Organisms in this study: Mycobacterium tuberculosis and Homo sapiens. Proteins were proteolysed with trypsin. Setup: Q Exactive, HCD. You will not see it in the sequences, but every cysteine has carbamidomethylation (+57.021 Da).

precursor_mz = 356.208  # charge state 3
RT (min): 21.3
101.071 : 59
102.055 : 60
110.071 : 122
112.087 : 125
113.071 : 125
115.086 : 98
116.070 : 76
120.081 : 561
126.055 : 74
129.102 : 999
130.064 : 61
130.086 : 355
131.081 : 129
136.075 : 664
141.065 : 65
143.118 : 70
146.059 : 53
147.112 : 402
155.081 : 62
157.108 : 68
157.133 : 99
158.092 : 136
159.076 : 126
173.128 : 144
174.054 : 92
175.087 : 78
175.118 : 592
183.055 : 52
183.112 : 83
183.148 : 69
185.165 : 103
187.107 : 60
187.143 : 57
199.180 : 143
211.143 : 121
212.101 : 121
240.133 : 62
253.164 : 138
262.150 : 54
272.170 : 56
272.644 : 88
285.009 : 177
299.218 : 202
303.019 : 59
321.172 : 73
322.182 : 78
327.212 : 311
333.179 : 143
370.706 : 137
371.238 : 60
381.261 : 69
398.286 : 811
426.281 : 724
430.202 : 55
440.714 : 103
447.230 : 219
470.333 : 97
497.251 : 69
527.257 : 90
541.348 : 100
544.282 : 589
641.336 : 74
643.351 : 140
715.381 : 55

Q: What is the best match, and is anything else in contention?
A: RGLVPPNASR [0.99]

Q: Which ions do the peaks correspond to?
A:
175.12 y1
262.15 y2
447.23 y4
544.28 y5
272.64 y5 2+
641.34 y6
321.17 y6 2+
370.71 y7 2+
327.21 b3
426.28 b4
157.11 y1-H2O
158.09 y1-NH3
430.20 y4-NH3
527.26 y5-NH3
253.16 b5-H2O 2+
299.22 a3
398.29 a4
112.09 Imm-R-NH3

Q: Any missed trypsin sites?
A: 1 skipped, after R1.

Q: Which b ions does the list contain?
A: b3 and b4.

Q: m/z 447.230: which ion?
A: The peak at m/z 447.230 is y4: the last 4 residues (NASR), charge 1+.